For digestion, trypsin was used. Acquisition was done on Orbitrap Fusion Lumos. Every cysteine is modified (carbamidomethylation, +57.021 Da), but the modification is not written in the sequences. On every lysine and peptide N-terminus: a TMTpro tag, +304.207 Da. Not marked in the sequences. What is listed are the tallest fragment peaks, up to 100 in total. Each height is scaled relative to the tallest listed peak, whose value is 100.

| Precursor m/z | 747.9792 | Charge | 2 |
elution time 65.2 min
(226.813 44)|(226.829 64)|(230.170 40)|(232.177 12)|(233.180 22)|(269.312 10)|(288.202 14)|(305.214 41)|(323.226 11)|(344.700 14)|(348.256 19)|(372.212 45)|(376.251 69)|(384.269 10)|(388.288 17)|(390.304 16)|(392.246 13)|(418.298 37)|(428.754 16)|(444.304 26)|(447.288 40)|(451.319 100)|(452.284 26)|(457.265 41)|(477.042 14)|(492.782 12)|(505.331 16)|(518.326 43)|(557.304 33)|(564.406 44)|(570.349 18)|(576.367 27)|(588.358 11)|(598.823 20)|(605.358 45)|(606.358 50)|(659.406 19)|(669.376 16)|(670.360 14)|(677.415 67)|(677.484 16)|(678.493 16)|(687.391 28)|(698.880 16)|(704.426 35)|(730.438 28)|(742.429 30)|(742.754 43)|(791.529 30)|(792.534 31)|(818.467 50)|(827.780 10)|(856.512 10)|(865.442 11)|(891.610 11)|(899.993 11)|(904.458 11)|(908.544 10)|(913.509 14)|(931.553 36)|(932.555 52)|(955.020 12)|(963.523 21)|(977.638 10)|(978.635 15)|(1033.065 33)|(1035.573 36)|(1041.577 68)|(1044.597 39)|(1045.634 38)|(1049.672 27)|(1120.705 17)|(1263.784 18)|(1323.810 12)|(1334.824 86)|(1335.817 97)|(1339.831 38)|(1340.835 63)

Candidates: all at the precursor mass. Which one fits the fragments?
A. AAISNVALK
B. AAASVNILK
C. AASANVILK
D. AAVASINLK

AAASVNILK, choice B. b and y ions matched to peaks: 5 for A, 12 for B, 8 for C and 7 for D.

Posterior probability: 0.99
Peaks accounted for:
tag ion 305.214
a1 348.256
b1 376.251
b2 447.288
y1 451.319
b3 518.326
y2 564.406
b4 605.358
y3 677.484
b5 704.426
y4 791.529
y4 isotope 792.534
b6 818.467
b7 931.553
y6 977.638